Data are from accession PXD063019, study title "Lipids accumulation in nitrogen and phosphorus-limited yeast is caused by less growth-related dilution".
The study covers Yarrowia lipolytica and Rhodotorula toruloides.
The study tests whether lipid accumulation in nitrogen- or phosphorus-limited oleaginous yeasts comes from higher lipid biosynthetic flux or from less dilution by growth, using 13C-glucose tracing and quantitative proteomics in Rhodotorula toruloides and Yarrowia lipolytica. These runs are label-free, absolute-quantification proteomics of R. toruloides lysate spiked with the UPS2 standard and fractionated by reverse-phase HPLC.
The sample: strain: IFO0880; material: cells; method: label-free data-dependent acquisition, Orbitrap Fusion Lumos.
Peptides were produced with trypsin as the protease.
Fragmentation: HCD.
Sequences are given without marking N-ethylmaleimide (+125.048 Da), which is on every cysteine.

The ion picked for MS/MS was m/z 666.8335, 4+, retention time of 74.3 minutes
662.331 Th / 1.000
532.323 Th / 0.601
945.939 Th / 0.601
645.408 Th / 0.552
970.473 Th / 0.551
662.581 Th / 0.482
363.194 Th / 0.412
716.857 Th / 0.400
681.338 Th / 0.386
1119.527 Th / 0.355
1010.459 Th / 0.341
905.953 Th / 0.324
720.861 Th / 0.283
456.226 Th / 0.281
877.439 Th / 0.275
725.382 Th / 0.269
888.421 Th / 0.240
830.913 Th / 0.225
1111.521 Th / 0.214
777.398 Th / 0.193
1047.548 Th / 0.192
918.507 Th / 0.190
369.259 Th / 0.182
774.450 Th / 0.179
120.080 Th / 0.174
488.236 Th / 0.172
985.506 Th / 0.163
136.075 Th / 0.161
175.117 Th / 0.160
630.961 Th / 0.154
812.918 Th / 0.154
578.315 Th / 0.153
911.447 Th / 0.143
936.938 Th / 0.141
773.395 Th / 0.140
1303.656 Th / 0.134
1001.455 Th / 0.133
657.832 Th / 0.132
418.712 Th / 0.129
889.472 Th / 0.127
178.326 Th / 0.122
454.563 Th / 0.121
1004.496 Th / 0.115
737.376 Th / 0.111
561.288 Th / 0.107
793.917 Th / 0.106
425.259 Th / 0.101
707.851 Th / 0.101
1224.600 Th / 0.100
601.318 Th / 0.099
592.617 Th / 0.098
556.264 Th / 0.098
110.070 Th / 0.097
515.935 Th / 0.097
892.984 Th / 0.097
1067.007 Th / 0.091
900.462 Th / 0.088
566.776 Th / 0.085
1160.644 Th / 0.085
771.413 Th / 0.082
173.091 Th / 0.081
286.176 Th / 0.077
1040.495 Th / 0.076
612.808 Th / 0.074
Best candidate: RVLYLEDDDIAHIAEGEFH(ox)IHR
P(correct): 0.80
Lower-ranked matches: RVLYLEDDDIAHIAEGEFHIH(ox)R, 0.05
The site of the modification is ambiguous.
Peak annotations, taking the likeliest candidate:
175.117  y1
425.259  y3
578.315  y4
725.382  y5
363.194  y5^2+
911.447  y7
456.226  y7^2+
1040.495  y8
1111.521  y9
556.264  y9^2+
1224.600  y10
612.808  y10^2+
681.338  y11^2+
454.563  y11^3+
716.857  y12^2+
773.395  y13^2+
515.935  y13^3+
830.913  y14^2+
888.421  y15^2+
592.617  y15^3+
945.939  y16^2+
630.961  y16^3+
1010.459  y17^2+
1067.007  y18^2+
369.259  b3
532.323  b4
645.408  b5
774.450  b6
889.472  b7
1004.496  b8
1119.527  b9
1303.656  b11
720.861  b12^2+
777.398  b13^2+
812.918  b14^2+
877.439  b15^2+
905.953  b16^2+
970.473  b17^2+
561.288  y4-NH3
418.712  y6-H2O^2+
707.851  y12-H2O^2+
936.938  y16-H2O^2+
1001.455  y17-H2O^2+
120.080  b2-NH3^2+
662.331  precursor-H2O^4+
662.581  precursor-NH3^4+
110.070  imm. H
136.075  imm. Y